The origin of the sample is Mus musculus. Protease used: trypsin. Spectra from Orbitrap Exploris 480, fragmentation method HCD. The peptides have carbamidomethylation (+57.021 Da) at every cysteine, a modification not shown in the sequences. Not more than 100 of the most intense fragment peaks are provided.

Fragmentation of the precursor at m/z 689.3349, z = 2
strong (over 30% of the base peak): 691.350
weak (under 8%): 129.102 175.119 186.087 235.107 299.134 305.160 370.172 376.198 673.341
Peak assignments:
y6: 673.341
y1-H2O: 129.102
a2: 235.107
Possible sequences:
1. DFGGITNGKPEDK, probability 60%
Observed mass: 1376.655 Da